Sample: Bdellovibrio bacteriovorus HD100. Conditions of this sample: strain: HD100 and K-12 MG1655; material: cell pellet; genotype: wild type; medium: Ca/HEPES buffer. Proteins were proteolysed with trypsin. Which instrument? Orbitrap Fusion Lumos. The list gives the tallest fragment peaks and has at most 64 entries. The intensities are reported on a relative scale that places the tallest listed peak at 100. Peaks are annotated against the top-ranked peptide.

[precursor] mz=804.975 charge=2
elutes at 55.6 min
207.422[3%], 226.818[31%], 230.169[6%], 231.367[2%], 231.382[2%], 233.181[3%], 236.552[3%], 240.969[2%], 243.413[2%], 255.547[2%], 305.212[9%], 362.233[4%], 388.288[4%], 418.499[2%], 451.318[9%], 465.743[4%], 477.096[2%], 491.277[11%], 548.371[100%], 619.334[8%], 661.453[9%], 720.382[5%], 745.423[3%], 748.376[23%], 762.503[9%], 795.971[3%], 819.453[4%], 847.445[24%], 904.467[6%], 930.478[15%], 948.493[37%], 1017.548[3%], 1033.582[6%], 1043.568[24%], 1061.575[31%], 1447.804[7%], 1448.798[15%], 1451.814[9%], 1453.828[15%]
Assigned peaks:
cleaved tag	305.212
b1	362.233
y1	451.318
b2	491.277
y2	548.371
b3	619.334
y3	661.453
a4	720.382
b4	748.376
y4	762.503
parent-H2O^2	795.971
a5	819.453
b5	847.445
b6-H2O	930.478
b6	948.493
a7	1033.582
b7-H2O	1043.568
b7	1061.575
Suggested sequence: (tmtpro)-GEQEVTIPK(tmtpro) [0.99]
Modifications: a TMTpro tag on the N-terminus and a TMTpro tag on K9; Calculated monoisotopic mass: 1607.9380 Da; Cleavages seen: 8 of 8; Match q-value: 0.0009; Source protein: tRNA pseudouridine synthase B (truB, Q6MMS4); Species: Bdellovibrio bacteriovorus